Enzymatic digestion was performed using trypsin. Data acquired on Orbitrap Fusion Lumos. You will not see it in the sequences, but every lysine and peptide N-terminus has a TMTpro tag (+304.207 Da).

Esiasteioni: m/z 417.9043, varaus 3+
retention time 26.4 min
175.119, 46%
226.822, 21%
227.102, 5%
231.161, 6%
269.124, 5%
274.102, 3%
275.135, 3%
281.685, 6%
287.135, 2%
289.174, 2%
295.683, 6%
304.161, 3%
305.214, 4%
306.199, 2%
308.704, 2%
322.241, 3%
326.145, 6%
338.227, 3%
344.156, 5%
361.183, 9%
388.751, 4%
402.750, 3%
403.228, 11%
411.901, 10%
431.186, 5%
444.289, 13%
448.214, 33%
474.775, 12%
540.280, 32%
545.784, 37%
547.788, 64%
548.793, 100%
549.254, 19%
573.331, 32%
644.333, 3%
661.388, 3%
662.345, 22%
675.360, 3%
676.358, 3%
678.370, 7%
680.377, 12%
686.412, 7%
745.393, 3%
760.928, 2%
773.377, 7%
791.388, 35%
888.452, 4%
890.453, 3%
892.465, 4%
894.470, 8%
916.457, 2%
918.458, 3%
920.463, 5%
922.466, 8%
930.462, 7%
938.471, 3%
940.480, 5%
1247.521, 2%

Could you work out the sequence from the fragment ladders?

Since the precursor at m/z 417.9043 has charge 3+, its neutral mass is 1250.691 Da.

y ions in order from the C-terminus, measured from water plus a proton (19.018):
y1 175.119: +156.101 = R
y2 304.161: +129.042 = E
y3 361.183: +57.022 = G
y4 448.214: +87.031 = S
y6 662.345: +214.131 = a gap that may be L/I + T (this step gives no order)
y7 791.388: +129.043 = E
From: last y ion; to: whole peptide (MH+); difference: 460.31 = R with the terminal +304.21

Combined: RE(214.131 Da)SGER. These steps give only the mass of each gap.

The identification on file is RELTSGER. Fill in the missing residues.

- LT: calculated 214.132, observed 214.131
Calculated mass 1250.690 Da; observed 1250.691 Da.

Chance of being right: 0.99
Fragment annotation: 175.119 is y1, 231.161 is b1^2, 274.102 is int SGE, 275.135 is y5^2, 287.135 is y2-NH3, 295.683 is b2^2, 304.161 is y2, 305.214 is whole tag, 344.156 is y3-NH3, 361.183 is y3, 402.750 is b4^2, 411.901 is prec-H2O^3, 431.186 is y4-NH3, 448.214 is y4, 474.775 is b6^2, 573.331 is b2-NH3, 644.333 is y6-H2O, 662.345 is y6, 686.412 is b3-NH3, 773.377 is y7-H2O, 791.388 is y7